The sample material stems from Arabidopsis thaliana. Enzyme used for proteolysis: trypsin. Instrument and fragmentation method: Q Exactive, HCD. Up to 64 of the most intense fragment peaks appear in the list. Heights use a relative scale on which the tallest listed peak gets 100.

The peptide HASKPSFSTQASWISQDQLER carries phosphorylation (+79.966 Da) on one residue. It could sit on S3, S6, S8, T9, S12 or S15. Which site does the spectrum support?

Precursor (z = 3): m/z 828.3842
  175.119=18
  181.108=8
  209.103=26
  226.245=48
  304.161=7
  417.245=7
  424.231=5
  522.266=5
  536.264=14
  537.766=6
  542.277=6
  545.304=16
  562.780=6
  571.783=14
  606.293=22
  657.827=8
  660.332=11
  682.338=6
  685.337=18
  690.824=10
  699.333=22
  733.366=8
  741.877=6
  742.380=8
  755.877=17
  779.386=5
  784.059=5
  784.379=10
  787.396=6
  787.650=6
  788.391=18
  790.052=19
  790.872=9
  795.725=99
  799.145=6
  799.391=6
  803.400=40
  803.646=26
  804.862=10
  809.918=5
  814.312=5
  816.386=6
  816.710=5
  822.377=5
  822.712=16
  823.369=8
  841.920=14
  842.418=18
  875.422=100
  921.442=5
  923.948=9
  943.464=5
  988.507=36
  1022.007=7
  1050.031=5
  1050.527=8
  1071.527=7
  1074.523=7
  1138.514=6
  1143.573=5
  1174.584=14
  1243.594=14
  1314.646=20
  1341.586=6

The peptide is HASKPSFSTQAS(ph)WISQDQLER; the site is S12. The ion evidence from b10^2 at 536.264, b11^2 at 571.783 and b10 at 1071.527 matches a modified S12 and not a modification on T9. The evidence from y7 at 875.422, y8 at 988.507 and y9 at 1174.584 fits S12 and not S15. Putting the modification on S12 matches b10^2 at 536.264, b11^2 at 571.783 and b8 at 842.418; putting it on S8 does not.

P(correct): 99%
Matched peaks: 175.119 (y1); 304.161 (y2); 417.245 (y3); 545.304 (y4); 660.332 (y5); 788.391 (y6); 875.422 (y7); 988.507 (y8); 1174.584 (y9); 1341.586 (y10); 209.103 (b2); 424.231 (b4); 842.418 (b8); 943.464 (b9); 1071.527 (b10); 536.264 (b10^2); 571.783 (b11^2); 804.862 (b14^2); 1314.646 (y11-H3PO4); 657.827 (y11-H3PO4^2); 562.780 (b11-H2O^2); 606.293 (b12-H3PO4^2); 699.333 (b13-H3PO4^2); 755.877 (b14-H3PO4^2); 799.391 (b15-H3PO4^2); 181.108 (a2); 795.725 (prec-H3PO4^3); 822.377 (prec-H2O^3); 822.712 (prec-NH3^3)